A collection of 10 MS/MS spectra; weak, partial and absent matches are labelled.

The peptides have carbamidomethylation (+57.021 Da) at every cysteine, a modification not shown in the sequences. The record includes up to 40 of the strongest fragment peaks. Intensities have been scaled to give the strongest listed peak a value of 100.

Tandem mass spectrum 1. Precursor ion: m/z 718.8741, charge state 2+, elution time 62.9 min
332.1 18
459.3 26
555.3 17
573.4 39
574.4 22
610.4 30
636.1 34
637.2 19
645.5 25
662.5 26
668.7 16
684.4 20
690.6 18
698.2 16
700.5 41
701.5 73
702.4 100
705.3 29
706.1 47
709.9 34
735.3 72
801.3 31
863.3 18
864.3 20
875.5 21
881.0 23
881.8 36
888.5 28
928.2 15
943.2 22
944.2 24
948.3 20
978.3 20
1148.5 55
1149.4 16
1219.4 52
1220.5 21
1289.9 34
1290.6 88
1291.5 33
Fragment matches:
459.3  y5
573.4  y6 +N
702.4  y7 +Q(deam)
801.3  y8 +V
948.3  y9 +F
636.1  b5
735.3  b6 +V
864.3  b7 +Q(deam)
978.3  b8 +N
1148.5  b10 +GL
1219.4  b11 +A
1290.6  b12 +A
709.9  p-H2O++
1149.4  b10 isotope
1220.5  b11 isotope
1291.5  b12 isotope
First choice: ILDFFVQ(deam)NGLAAQ
Reliability: leaning
Alternative assignments: ILDFFVQN(deam)GLAAQ [doubtful]
Positional isomers that this scan does not fully resolve.
Precursor neutral mass: 1435.734 Da

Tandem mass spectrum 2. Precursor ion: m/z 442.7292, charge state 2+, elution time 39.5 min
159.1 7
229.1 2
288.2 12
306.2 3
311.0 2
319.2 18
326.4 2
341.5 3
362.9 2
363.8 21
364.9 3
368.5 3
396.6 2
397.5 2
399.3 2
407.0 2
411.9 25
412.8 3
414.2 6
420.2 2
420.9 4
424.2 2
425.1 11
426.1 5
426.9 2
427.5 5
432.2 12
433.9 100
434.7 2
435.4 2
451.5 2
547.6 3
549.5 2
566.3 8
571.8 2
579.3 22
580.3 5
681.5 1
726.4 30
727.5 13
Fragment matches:
319.2  y3 +N(deam)GK
432.2  y4 +L
579.3  y5 +F
726.4  y6 +F
363.8  y6++
159.1  b2 +GT
306.2  b3 +F
566.3  b5 +FL
288.2  b3-H2O
433.9  p-H2O++
580.3  y5 isotope
727.5  y6 isotope
First choice: GTFFLN(deam)GK
Reliability: confident
Elemental formula: C42H61N9O12; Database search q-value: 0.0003; Precursor neutral mass: 883.444 Da

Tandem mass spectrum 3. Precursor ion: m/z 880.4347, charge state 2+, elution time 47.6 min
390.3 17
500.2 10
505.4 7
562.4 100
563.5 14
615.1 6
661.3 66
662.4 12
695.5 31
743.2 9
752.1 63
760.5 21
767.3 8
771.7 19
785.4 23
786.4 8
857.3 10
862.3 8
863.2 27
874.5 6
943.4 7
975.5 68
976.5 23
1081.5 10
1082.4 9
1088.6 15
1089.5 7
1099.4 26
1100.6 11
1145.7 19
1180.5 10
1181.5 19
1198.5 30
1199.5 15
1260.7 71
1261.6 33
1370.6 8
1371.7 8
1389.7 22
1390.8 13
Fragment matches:
390.3  y3 +NTR
505.4  y4 +D
562.4  y5 +G
661.3  y6 +V
760.5  y7 +V
874.5  y8 +N
975.5  y9 +T
1088.6  y10 +I
1145.7  y11 +G
1260.7  y12 +N(deam)
1389.7  y13 +E
695.5  y13++
752.1  y14++ +I
500.2  b4
615.1  b5 +N(deam)
785.4  b7 +GI
1099.4  b10 +TNV
1198.5  b11 +V
1370.6  b13 +GD
857.3  y8-NH3
767.3  b7-H2O
1081.5  b10-H2O
1180.5  b11-H2O
1181.5  b11-NH3
563.5  y5 isotope
662.4  y6 isotope
786.4  b7 isotope
976.5  y9 isotope
1089.5  y10 isotope
1100.6  b10 isotope
1199.5  b11 isotope
1261.6  y12 isotope
1371.7  b13 isotope
1390.8  y13 isotope
First choice: AWIEN(deam)GITNVVGDNTR
Reliability: confident
Elemental formula: C75H118N22O27; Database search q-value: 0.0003; Precursor neutral mass: 1758.855 Da

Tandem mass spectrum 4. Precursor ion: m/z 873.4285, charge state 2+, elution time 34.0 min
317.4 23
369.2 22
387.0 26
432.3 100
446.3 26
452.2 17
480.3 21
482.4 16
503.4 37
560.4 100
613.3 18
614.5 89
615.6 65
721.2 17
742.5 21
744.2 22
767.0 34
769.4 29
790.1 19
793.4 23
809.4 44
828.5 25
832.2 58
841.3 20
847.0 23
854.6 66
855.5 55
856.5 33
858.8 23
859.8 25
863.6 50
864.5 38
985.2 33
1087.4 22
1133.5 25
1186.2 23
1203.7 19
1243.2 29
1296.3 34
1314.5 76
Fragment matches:
432.3  y3 +PCR
503.4  y4 +A
560.4  y5 +G
480.3  y10++
1133.5  y12 +SS
613.3  b6
1087.4  b12
1314.5  b15 +VGA
452.2  b5-H2O or y9++
769.4  b8-H2O or y8-H2O
First choice: GVTVLE(me)SSGDAGVGAPCR
Reliability: doubtful
Precursor neutral mass: 1744.842 Da

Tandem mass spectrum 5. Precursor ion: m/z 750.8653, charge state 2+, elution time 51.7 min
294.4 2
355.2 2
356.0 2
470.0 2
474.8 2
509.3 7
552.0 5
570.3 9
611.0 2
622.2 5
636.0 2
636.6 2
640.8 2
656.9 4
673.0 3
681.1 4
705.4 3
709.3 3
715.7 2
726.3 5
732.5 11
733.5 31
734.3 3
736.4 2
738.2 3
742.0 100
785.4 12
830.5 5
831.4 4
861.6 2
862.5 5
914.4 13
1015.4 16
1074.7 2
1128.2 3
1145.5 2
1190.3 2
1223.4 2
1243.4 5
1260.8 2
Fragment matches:
509.3  y4
622.2  y5 +L
785.4  y6 +Y
914.4  y7 +Q(deam)
1015.4  y8 +T
1243.4  y10 +DL
355.2  b3-H2O
570.3  b5-NH3
1190.3  b10-NH3
742.0  p-H2O++
First choice: QEDLTQ(deam)YLNTFK
Reliability: confident
Elemental formula: C67H101N15O24; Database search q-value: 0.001; Precursor neutral mass: 1499.716 Da

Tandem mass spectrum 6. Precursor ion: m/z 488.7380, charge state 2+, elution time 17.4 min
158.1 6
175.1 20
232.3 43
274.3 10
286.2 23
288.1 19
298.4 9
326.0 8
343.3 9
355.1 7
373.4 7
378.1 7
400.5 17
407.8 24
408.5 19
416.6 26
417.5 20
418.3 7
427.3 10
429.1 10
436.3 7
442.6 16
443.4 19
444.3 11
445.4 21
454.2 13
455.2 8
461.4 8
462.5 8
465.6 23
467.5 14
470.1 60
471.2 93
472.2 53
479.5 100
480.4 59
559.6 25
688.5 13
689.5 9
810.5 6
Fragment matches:
175.1  y1 +R
288.1  y2 +L
559.6  y5 +GN(deam)V
688.5  y6 +E
373.4  y7++ +G
445.4  y9++ +GS
232.3  b3 +SGS
158.1  y1-NH3
436.3  y9-H2O++
479.5  p-H2O++
First choice: SGSGEGN(deam)VLR
Reliability: fairly confident
Elemental formula: C38H65N13O17; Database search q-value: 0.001; Precursor neutral mass: 975.461 Da

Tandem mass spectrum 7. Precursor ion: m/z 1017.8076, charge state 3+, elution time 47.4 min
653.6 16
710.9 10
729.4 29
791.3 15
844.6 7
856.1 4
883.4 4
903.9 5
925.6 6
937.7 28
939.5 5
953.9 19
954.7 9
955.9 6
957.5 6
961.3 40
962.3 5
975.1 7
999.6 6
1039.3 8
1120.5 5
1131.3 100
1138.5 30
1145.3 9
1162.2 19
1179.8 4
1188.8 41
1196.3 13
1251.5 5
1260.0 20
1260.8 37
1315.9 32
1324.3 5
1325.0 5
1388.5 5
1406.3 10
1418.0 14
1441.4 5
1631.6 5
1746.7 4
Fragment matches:
729.4  y7
844.6  y8 +D
1120.5  y10 +YI
653.6  y12++ +GK
710.9  y13++ +D
925.6  y17++
953.9  y18++ +G
1131.3  y22++
1188.8  y23++ +D
1260.0  y24++ +E(me)
1324.3  y25++ +Q
937.7  y26+++ +Y
1441.4  y27++ +A
961.3  y27+++
791.3  b7
1145.3  b11
1388.5  b14 +GGE
1631.6  b16 +NE
1746.7  b17 +D
1162.2  b22++
1418.0  b27++
939.5  y9-H2O
First choice: GIAYQE(me)DPSGLGGENEDGKYIDPLADDAK
Reliability: leaning
Precursor neutral mass: 3050.401 Da

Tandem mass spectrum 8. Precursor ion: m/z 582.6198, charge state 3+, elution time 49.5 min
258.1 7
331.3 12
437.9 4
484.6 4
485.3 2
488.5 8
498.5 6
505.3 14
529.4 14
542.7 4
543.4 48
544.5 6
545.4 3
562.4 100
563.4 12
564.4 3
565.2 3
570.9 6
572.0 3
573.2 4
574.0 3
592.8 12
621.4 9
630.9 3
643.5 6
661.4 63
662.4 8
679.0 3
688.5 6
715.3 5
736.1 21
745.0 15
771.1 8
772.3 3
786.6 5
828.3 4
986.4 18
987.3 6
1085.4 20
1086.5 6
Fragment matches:
505.3  y4
562.4  y5 +G
661.4  y6 +V
331.3  y6++
437.9  y8++ +NV
488.5  y9++ +T
630.9  y12++ +N(deam)GI
688.5  y13++ +D
745.0  y14++ +I
986.4  b9
1085.4  b10 +V
543.4  b10++
592.8  b11++ +V
621.4  b12++ +G
679.0  b13++ +D
786.6  b15++ +NT
736.1  b14++ or y14-H2O++
563.4  y5 isotope
662.4  y6 isotope
987.3  b9 isotope
1086.5  b10 isotope
First choice: AWIDN(deam)GITNVVGDNTR
Reliability: fairly confident
Elemental formula: C74H116N22O27; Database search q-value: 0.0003; Precursor neutral mass: 1744.838 Da

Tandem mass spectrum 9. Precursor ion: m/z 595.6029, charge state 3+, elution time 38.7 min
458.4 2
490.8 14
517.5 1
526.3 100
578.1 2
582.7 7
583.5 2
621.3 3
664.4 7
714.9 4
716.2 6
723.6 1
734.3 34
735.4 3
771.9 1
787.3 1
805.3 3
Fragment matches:
490.8  y8++
526.3  y9++ +A
582.7  y10++ +I
664.4  y11++ +Y
714.9  y12++ +T
621.3  b6
734.3  b7 +I
805.3  b8 +A
735.4  b7 isotope
First choice: GSVITYIAPCN(deam)GDCTR
Reliability: fairly confident
Elemental formula: C73H117N21O27S2; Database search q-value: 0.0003; Precursor neutral mass: 1783.787 Da

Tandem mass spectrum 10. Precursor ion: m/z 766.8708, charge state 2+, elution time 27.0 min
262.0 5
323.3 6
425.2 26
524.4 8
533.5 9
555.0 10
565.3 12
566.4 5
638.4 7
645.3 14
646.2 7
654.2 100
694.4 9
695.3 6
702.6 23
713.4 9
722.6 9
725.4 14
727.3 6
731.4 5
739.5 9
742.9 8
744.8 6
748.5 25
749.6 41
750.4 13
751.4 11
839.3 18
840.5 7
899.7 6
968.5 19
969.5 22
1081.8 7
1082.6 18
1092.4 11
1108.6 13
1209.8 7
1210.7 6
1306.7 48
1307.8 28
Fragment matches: no assignments
First choice: no peptide assigned
Precursor neutral mass: 1531.727 Da

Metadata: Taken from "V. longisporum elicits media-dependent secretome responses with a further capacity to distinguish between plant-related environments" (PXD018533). Sample organism: Verticillium longisporum. Recorded for this sample: strain: Vl43; material: culture supernatant (exoproteome); medium: simulated xylem medium; time: 4 days in test medium after 4 days pre-culture. Proteins were proteolysed with trypsin. MS instrument: LTQ Orbitrap Velos | fragmentation: CID. MS2 resolution: low (0.5 m/z tolerance).